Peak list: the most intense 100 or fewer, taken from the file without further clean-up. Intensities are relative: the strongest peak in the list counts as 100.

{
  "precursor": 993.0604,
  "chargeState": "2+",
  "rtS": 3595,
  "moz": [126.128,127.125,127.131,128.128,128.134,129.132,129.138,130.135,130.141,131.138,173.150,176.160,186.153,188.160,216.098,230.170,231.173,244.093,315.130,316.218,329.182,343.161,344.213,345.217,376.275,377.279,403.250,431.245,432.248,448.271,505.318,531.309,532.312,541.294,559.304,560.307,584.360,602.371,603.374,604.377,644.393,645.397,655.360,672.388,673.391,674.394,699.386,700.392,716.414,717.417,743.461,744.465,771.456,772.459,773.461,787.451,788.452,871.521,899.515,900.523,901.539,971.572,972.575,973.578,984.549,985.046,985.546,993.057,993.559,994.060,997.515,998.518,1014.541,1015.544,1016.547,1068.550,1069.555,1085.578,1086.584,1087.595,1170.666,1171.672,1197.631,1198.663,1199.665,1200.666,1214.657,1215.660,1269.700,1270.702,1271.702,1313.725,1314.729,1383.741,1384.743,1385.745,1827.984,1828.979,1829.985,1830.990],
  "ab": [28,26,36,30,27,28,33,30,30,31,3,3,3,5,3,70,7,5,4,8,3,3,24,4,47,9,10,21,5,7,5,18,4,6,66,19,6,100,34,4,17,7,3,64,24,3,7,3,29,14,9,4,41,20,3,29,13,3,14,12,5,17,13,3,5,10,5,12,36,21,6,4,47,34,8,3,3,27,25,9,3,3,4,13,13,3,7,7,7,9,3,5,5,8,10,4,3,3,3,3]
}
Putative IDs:
- (tmt)-NSQLVQDAIANPEK(tmt), probability 0.99
PTMs: a TMT 6/10/11-plex tag on the N-terminus and a TMT 6/10/11-plex tag on K14
Error: +3.4 ppm
Intensity explained: 94%
Bonds covered: 13 of 13
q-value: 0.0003
Protein: alpha-glucosidase (CD98hc, A0A0B4KGE4)
Protein's organism: Drosophila melanogaster
Measured neutral mass: 1984.106 Da
Residues the ladder does not order: none
Fragment ions:
126.128 reporter ion
127.125 reporter ion
127.131 reporter ion
128.128 reporter ion
128.134 reporter ion
129.132 reporter ion
129.138 reporter ion
130.135 reporter ion
130.141 reporter ion
131.138 reporter ion
216.098 SQ internal
230.170 intact tag
231.173 intact tag iso1
244.093 QD internal
315.130 QDA internal
316.218 a1
329.182 SQL internal
343.161 VQD internal
344.213 b1
345.217 b1 iso1
376.275 y1
377.279 y1 iso1
403.250 a2
431.245 b2
432.248 b2 iso1
505.318 y2
531.309 a3
532.312 a3 iso1
541.294 b3-H2O
559.304 b3
560.307 b3 iso1
584.360 y3-H2O
602.371 y3
603.374 y3 iso1
604.377 y3 iso2
644.393 a4
645.397 a4 iso1
655.360 b4-NH3
672.388 b4
673.391 b4 iso1
674.394 b4 iso2
699.386 y4-NH3
700.392 y4-NH3 iso1
716.414 y4
717.417 y4 iso1
743.461 a5
744.465 a5 iso1
771.456 b5
772.459 b5 iso1
773.461 b5 iso2
787.451 y5
788.452 y5 iso1
871.521 a6
899.515 b6
900.523 b6 iso1
971.572 y7
972.575 y7 iso1
973.578 y7 iso2
984.549 precursor-NH3++
985.046 precursor-NH3++ iso1
985.546 precursor-NH3++ iso2
993.057 precursor++
997.515 b7-NH3
998.518 b7-NH3 iso1
1014.541 b7
1015.544 b7 iso1
1016.547 b7 iso2
1068.550 b8-NH3
1069.555 b8-NH3 iso1
1085.578 b8
1086.584 b8 iso1
1087.595 b8 iso2
1170.666 a9
1171.672 a9 iso1
1197.631 y9-NH3
1198.663 b9
1199.665 b9 iso1
1200.666 b9 iso2
1214.657 y9
1215.660 y9 iso1
1269.700 b10
1270.702 b10 iso1
1271.702 b10 iso2
1313.725 y10
1314.729 y10 iso1
1383.741 b11
1384.743 b11 iso1
1385.745 b11 iso2

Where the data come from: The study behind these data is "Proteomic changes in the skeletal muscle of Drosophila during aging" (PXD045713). Taxonomy: Drosophila melanogaster. The sample: run type: fraction series; strain: w1118; material: thorax (skeletal muscle), male; mixed conditions: age 1 week and 8 weeks; fraction: 13. The sample was digested using trypsin. Spectra were acquired by HCD fragmentation; the instrument was Orbitrap Fusion.